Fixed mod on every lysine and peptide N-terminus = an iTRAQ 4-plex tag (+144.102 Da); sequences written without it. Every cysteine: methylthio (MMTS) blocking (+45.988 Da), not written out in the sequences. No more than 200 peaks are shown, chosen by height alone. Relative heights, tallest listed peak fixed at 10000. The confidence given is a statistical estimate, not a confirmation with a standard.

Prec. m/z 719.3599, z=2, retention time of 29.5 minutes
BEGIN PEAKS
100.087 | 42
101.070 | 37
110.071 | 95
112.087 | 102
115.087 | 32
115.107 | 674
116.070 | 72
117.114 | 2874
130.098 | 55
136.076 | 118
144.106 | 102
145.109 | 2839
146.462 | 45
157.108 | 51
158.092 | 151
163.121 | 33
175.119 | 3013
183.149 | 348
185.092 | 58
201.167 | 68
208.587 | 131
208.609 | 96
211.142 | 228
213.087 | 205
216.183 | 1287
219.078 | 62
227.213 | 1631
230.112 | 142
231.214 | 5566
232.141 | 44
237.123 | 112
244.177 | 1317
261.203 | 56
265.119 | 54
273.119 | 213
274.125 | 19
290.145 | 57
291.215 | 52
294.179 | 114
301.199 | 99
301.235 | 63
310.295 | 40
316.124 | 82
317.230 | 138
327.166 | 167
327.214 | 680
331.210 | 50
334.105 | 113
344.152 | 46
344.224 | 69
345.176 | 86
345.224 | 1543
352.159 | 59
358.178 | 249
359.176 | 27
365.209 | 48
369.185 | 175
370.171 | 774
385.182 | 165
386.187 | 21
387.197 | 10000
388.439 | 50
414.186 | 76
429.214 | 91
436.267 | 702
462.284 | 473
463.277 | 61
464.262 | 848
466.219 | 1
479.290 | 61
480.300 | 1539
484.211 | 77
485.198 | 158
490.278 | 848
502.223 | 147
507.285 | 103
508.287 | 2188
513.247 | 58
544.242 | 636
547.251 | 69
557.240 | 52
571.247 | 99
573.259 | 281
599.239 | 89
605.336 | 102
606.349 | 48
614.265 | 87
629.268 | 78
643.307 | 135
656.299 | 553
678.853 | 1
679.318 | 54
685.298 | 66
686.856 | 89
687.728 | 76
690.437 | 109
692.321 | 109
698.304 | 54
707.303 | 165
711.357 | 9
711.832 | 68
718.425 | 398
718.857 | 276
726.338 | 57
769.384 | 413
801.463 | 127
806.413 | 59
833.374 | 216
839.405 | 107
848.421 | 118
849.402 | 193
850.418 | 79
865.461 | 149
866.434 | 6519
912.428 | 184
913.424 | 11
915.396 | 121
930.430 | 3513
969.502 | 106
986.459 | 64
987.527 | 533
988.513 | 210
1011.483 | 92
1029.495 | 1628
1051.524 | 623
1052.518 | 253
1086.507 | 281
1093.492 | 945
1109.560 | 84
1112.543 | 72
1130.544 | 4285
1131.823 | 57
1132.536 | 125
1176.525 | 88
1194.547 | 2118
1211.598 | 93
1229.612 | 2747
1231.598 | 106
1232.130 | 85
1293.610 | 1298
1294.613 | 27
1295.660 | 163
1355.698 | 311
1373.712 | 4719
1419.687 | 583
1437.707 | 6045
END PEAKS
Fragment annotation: {"175.119": "y1 +R", "290.145": "y2 +D", "387.197": "y3 +P", "502.223": "y4 +D", "573.259": "y5 +A", "833.374": "y7 +IM[+15.9949]", "930.430": "y8 +P", "1093.492": "y9 +Y", "547.251": "y9++", "1194.547": "y10 +T", "244.177": "b1 +V", "345.224": "b2 +T", "508.287": "b3 +Y", "605.336": "b4 +P", "865.461": "b6 +IM[+15.9949]", "1051.524": "b8 +AD", "157.108": "y1-H2O", "158.092": "y1-NH3", "273.119": "y2-NH3", "369.185": "y3-H2O", "370.171": "y3-NH3", "484.211": "y4-H2O", "485.198": "y4-NH3", "656.299": "y6-CH4SO", "769.384": "y7-CH4SO", "866.434": "y8-CH4SO", "912.428": "y8-H2O", "1029.495": "y9-CH4SO", "1130.544": "y10-CH4SO", "1176.525": "y10-H2O", "327.214": "b2-H2O", "490.278": "b3-H2O", "801.463": "b6-CH4SO", "987.527": "b8-CH4SO", "216.183": "a1", "317.230": "a2", "480.300": "a3", "1437.707": "parent", "183.149": "PI-CO internal", "185.092": "DP-CO internal", "211.142": "PI internal", "213.087": "DP internal", "219.078": "M[+15.9949]A internal", "237.123": "TY-CO internal", "265.119": "TY internal", "334.105": "M[+15.9949]AD internal", "358.178": "PIM[+15.9949] internal", "429.214": "PIM[+15.9949]A internal", "544.242": "PIM[+15.9949]AD internal", "112.087": "imm. R-NH3", "136.076": "imm. Y", "145.109": "cleaved tag", "115.107": "tag reporter", "117.114": "tag reporter", "274.125": "y2-NH3 iso1", "913.424": "y8-H2O iso1"}
First choice: VTYPIM[+15.9949]ADPDR, probability 99%
Elemental formula: C60[13C]3H100N15[15N]O20S
Monoisotopic mass: 1436.7092 Da
Cleavages seen: 9 of 10
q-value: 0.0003

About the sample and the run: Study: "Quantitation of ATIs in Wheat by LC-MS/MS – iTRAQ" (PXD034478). The study covers Triticum aestivum and Triticum turgidum subsp. durum. Conditions of this sample: material: wholemeal flour (grain); extract: total extractable protein (50% 1-propanol, Tris-HCl, DTT), tryptic peptides; itraq mix: control cultivar (114, 116) and ATI-silenced line (115, 117). The proteins were cleaved with trypsin. What were the spectra measured on? Q Exactive HF.